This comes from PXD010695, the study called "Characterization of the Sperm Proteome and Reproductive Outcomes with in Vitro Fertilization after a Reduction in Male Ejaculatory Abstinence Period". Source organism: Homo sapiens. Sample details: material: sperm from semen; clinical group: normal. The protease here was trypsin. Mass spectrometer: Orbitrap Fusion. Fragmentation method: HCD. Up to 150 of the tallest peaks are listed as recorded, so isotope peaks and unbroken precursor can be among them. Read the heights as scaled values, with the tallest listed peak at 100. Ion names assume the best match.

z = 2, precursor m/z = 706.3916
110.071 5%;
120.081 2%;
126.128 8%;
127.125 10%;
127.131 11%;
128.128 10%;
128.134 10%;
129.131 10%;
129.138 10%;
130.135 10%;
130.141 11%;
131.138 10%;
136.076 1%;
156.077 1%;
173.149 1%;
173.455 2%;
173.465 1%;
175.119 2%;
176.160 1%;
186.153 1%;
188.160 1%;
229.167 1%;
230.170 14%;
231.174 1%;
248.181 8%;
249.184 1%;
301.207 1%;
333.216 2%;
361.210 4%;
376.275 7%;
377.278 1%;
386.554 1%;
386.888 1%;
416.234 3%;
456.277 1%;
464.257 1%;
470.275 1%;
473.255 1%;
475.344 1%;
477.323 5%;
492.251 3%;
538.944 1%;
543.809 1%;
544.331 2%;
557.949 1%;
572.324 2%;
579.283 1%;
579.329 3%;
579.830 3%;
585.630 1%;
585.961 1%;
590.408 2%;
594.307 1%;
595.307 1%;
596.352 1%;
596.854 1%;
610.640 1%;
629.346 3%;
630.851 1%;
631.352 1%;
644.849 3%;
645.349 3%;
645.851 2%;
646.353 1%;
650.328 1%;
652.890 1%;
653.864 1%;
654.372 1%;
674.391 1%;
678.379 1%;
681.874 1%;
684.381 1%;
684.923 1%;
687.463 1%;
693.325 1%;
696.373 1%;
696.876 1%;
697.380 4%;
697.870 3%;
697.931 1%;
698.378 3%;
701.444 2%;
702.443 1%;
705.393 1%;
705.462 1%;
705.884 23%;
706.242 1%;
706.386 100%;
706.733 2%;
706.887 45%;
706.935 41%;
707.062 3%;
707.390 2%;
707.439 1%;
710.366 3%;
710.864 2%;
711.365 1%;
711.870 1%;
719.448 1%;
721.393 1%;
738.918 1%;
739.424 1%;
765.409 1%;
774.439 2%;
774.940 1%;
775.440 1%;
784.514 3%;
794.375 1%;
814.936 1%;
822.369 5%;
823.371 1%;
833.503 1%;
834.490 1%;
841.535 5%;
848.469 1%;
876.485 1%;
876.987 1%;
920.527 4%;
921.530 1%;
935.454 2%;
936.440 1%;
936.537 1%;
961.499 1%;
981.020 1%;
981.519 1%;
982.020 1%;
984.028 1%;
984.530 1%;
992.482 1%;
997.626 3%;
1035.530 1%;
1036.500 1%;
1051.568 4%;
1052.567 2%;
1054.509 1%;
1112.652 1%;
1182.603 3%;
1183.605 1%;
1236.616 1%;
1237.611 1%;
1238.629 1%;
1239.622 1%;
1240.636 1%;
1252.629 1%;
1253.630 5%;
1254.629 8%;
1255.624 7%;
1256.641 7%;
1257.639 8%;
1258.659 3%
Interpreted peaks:
- y1+ +K[+229.1629], 376.275
- y2+ +T, 477.323
- y3+ +I, 590.408
- y4+ +E, 719.448
- y6+ +SN, 920.527
- y7+ +M, 1051.568
- b1+ +[+229.1629]-M, 361.210
- b2+ +M, 492.251
- b3+ +S, 579.283
- b4+ +N, 693.325
- b5+ +E, 822.369
- b6+ +I, 935.454
- b7+ +T, 1036.500
- y4-H2O+, 701.444
- a1+, 333.216
- a2+, 464.257
- a5+, 794.375
- precursor-H2O++, 697.380
- precursor-NH3++, 697.870
- precursor++, 706.386
- cleaved tag, 230.170
- tag reporter, 126.128
- tag reporter, 127.125
- tag reporter, 127.131
- tag reporter, 128.128
- tag reporter, 128.134
- tag reporter, 129.131
- tag reporter, 129.138
- tag reporter, 130.135
- tag reporter, 130.141
- tag reporter, 131.138
- cleaved tag isotope, 231.174
- y1+ isotope, 377.278
- y4-H2O+ isotope, 702.443
- precursor++ isotope, 706.887
- precursor++ 2nd isotope, 707.390
- b5+ isotope, 823.371
- y6+ isotope, 921.530
- y7+ isotope, 1052.567
Shortlist:
- [+229.1629]-MMSNEITK[+229.1629] (prob. 0.99)
Modifications: a TMT 6/10/11-plex tag on the N-terminus and a TMT 6/10/11-plex tag on K8
Calculated mass: 1410.7617 Da
Share of listed intensity explained: 58%
Observed mass: 1410.769 Da
Residues the ladder does not order: none
Likely co-fragmented peptide: [+229.1629]-ADGVGPPLTK[+229.1629]/2 at m/z 706.93, with b2+ 416.234, b3+ 473.255, b4+ 572.324, b5+ 629.346, y4+ 687.463, y5+ 784.514, y6+ 841.535, b8+ 936.537, y8+ 997.626, y9+ 1112.652